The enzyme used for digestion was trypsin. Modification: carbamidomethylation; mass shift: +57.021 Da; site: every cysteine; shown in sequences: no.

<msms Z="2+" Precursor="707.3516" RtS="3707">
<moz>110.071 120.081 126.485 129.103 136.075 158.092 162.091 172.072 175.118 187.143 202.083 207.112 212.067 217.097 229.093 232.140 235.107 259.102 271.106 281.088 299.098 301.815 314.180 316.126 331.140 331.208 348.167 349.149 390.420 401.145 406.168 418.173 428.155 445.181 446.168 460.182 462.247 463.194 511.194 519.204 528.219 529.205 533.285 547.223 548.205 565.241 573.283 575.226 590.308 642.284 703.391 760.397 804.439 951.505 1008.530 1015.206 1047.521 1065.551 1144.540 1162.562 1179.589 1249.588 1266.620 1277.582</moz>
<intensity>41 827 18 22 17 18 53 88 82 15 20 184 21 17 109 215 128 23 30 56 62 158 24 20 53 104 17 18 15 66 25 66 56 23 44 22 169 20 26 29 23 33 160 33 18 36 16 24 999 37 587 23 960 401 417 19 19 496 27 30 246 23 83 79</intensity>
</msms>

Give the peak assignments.
imm(F) 120.081
y1-17 158.092
int. NG 172.072
y1 175.118
int. SN 202.083
a2 207.112
b2-18 217.097
int. NGG 229.093
y2 232.140
b2 235.107
int. SNG 259.102
y3-17 314.180
int. SNGG 316.126
b3-18 331.140
y3 331.208
b3 349.149
b4 406.168
b5-18 445.181
b5-17 446.168
y4 462.247
b5 463.194
y5 533.285
y6-17 573.283
y6 590.308
y7 703.391
y8 804.439
y9 951.505
y10 1008.530
y11 1065.551
y12-17 1162.562
y12 1179.589
y13-17 1249.588
y13 1266.620

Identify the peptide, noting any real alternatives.
FSNGGFTLGAMVGR 0.99

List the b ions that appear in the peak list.
b2, b3, b4 and b5.